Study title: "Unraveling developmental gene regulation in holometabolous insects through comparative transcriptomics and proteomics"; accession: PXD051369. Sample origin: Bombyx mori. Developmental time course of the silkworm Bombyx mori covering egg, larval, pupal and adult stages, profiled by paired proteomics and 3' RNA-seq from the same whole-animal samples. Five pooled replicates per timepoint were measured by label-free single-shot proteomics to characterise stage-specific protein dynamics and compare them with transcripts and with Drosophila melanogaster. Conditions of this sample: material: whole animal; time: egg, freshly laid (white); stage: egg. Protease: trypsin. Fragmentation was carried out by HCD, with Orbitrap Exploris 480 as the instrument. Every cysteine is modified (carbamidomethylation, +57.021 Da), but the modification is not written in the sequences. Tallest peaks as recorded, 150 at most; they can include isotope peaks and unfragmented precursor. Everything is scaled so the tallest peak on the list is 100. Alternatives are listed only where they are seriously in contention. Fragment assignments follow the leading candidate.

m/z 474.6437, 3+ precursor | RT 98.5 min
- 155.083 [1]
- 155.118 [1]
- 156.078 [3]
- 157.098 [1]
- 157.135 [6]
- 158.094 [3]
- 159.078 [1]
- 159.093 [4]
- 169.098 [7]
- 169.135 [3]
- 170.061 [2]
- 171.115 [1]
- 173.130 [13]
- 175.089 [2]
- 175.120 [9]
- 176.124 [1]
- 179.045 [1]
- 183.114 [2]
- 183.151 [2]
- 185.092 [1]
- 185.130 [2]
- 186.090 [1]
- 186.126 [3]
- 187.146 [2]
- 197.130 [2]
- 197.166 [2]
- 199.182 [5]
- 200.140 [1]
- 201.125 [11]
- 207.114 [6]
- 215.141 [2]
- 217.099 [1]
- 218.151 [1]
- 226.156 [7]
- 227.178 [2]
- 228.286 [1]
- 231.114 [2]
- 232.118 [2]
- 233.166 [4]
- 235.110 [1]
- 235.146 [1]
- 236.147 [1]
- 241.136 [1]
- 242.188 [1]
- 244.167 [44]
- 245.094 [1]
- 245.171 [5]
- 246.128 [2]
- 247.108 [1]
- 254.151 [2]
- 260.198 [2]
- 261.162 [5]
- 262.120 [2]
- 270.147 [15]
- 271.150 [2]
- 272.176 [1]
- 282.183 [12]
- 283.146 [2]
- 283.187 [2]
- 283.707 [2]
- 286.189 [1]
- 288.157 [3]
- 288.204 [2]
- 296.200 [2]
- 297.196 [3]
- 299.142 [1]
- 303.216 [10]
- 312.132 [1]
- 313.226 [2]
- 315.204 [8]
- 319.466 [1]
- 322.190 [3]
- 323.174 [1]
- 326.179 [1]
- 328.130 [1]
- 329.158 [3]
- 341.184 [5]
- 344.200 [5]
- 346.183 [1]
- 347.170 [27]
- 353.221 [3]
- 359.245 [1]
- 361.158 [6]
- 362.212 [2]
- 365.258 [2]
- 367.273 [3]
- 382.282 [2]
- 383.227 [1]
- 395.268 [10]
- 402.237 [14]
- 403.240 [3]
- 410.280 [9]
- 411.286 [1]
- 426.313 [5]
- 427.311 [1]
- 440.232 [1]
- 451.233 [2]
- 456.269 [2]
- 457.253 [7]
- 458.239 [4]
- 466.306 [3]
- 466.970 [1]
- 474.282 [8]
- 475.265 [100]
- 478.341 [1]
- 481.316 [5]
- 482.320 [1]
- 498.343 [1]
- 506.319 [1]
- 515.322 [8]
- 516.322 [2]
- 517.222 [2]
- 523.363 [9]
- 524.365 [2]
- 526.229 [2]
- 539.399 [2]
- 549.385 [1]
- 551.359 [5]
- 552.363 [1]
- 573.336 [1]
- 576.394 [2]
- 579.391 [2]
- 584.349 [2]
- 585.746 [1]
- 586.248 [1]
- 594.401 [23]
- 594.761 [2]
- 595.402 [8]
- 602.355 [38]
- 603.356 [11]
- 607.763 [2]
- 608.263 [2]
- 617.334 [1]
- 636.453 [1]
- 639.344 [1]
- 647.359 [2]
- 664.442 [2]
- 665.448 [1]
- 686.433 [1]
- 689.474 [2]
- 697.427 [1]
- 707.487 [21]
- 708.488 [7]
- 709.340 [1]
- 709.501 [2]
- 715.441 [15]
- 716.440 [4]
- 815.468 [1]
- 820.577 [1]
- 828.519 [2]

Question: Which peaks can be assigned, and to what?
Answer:
244.17 → y2+
602.36 → y6+
594.40 → b6+
707.49 → b7+
270.15 → int(SLS-H2O)
715.44 → y7+
402.24 → y4+
173.13 → int(IS-CO)
282.18 → int(PAL)
603.36 → y6+ isotope
201.13 → int(IS)
395.27 → int(PALL)
410.28 → b4+
515.32 → y5+
595.40 → b6+ isotope
315.20 → y3+
169.10 → int(PA)
226.16 → y2-H2O+
708.49 → b7+ isotope
157.14 → a2+
481.32 → b5+
199.18 → int(LL-CO)
245.17 → y2+ isotope
716.44 → y7+ isotope
288.16 → int(SLS)
297.20 → y3-H2O+
403.24 → y4+ isotope
197.13 → b4-NH3++
689.47 → b7-H2O+
183.11 → int(IS-H2O)
283.19 → int(PAL) isotope
271.15 → int(SLS-H2O) isotope
185.13 → b2+
296.20 → b3-NH3+
828.52 → y8+
382.28 → a4+
576.39 → b6-H2O+
584.35 → y6-H2O+
227.18 → int(LL)
516.32 → y5+ isotope
313.23 → b3+
820.58 → b8+
697.43 → y7-H2O+
242.19 → int(LK)
411.29 → b4+ isotope
482.32 → b5+ isotope
159.08 → int(SA)

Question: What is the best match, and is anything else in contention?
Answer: ALKPALLISLSAPK
ID confidence: confident, 99%

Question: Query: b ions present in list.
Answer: b2, b3, b4, b5, b6, b7 and b8.

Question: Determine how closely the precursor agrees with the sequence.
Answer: The error is +5.3 ppm, given a calculated m/z of 474.6412.

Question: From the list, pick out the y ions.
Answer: y2, y3, y4, y5, y6, y7 and y8.

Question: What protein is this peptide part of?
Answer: NAD(P)H-hydrate epimerase (A0A8R1WFV6), residues 207 to 220.